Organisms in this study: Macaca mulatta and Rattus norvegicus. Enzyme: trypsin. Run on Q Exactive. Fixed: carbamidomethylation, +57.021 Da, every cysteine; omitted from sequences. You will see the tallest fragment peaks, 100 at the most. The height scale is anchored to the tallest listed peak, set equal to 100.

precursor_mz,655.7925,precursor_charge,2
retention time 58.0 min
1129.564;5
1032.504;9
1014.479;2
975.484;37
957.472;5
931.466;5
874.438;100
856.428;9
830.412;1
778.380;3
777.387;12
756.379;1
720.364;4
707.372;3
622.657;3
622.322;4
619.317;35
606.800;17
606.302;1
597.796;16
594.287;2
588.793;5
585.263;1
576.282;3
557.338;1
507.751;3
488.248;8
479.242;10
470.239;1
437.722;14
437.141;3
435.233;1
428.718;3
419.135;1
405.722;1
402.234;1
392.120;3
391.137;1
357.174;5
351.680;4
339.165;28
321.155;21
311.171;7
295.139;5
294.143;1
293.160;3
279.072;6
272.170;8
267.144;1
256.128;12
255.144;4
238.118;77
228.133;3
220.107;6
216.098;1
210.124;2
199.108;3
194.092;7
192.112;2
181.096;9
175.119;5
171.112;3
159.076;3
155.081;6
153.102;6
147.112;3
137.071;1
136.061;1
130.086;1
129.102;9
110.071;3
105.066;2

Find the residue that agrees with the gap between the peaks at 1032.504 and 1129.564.
They sit 97.060 apart, and that matches proline (P) (residue mass 97.053).

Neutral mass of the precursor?
Subtract 1.00728 from the m/z and multiply the result by 2: 1309.570 Da.

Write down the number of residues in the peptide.
Number of residues: 12.

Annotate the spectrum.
{"y1": 175.12, "y2": 272.17, "y3": 435.23, "y5": 619.32, "y6": 720.36, "y7": 777.39, "y8": 874.44, "y8++": 437.72, "y9": 975.48, "y9++": 488.25, "y10": 1032.50, "y11": 1129.56, "b2": 279.07, "b4": 437.14, "y2-NH3": 255.14, "y6-H2O++": 351.68, "y8-H2O": 856.43, "y8-H2O++": 428.72, "y9-H2O": 957.47, "y9-H2O++": 479.24, "y10-H2O++": 507.75, "b2-H3PO4": 181.10, "b3-H3PO4": 238.12, "b4-H3PO4": 339.17, "b7-H3PO4": 594.29, "prec-H3PO4++": 606.80, "internal PG": 155.08, "internal GT": 159.08, "internal TP-CO": 171.11, "internal TP": 199.11, "internal PGT": 256.13, "internal TPGT": 357.17}

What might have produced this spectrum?
T(ph)PGTPGTPSYPR
Confidence in the match: near certain, 99%
Runners-up: nothing close